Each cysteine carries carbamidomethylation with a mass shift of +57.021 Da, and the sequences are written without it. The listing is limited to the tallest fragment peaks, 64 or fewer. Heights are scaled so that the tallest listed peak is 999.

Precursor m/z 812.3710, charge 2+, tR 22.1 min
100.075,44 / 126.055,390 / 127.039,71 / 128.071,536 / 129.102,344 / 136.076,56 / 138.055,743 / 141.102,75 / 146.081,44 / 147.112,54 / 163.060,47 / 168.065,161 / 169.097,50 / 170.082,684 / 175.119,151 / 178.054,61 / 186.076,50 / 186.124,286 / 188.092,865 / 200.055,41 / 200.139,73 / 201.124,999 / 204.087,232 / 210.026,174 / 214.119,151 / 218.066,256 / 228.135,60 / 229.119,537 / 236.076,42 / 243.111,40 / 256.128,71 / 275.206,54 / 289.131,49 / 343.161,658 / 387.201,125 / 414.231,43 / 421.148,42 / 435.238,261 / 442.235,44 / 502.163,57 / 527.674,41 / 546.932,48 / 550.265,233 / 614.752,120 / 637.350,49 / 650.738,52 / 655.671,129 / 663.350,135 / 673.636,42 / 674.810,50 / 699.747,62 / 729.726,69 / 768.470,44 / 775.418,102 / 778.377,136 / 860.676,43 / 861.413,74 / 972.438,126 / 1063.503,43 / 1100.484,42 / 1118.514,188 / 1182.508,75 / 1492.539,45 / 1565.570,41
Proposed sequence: DINVEQM(+15.99)DIDCKK
Probability: 99%
Competing matches: nothing close
Chemical formula: C65H110N18O26S2
Monoisotopic mass: 1622.7280 Da
Cleavages seen: 9 of 12
Precursor neutral mass: 1622.727 Da
Order taken from the database: D1-I2, E5-M7
Fragment ions:
129.102  y1-H2O
147.112  y1
201.124  a2
229.119  b2
275.206  y2
343.161  b3
414.231  a4
435.238  y3
442.235  b4
550.265  y4
663.350  y5
778.377  y6
861.413  y7-CH4SO
1118.514  y9-CH4SO
1182.508  y9

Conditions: The sample was taken from Homo sapiens. Sample conditions: material: ejaculated spermatozoa. enzyme=trypsin. The peptide ions were fragmented by HCD.